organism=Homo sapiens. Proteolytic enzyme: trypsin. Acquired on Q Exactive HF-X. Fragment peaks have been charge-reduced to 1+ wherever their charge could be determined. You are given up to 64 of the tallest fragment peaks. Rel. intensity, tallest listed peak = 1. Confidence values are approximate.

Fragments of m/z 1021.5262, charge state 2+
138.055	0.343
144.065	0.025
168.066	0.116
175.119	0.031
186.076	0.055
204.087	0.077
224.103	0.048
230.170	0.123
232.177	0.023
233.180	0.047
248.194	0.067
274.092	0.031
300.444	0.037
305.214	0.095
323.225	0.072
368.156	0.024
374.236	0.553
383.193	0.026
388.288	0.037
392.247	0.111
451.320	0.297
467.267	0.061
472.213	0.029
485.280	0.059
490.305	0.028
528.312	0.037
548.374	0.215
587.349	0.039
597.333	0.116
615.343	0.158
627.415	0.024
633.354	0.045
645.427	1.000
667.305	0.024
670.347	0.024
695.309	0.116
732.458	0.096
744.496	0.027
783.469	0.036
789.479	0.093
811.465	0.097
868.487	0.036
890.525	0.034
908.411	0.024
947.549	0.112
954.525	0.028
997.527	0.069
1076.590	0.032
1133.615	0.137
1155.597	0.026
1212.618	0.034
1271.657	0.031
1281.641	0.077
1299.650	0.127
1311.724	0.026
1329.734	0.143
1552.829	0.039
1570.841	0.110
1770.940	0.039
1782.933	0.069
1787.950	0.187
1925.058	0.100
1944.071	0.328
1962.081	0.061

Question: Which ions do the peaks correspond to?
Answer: y1+ = 451.32, y2+ = 548.37, y3+ = 645.43, y4+ = 732.46, y5+ = 789.48, y6+ = 890.53, y7+ = 947.55, y8+ = 1076.59, y9+ = 1133.62, y11+ = 1329.73, y14+ = 1570.84, b1+ = 472.21, y3-H2O+ = 627.42, y11-H2O+ = 1311.72, y14-H2O+ = 1552.83, b3-H3PO4+ = 528.31, b4-H3PO4+ = 615.34, b4-H2O+ = 695.31, b6-H3PO4+ = 811.47, b7-H3PO4+ = 868.49, b8-H3PO4+ = 997.53, b10-H3PO4+ = 1155.60, b11-H3PO4+ = 1212.62, b12-H3PO4+ = 1299.65, internal PVGE = 383.19, whole tag = 305.21

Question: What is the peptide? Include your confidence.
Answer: (tmtpro)-S(ph)PGSPVGEGTGSPPK(tmtpro) 0.99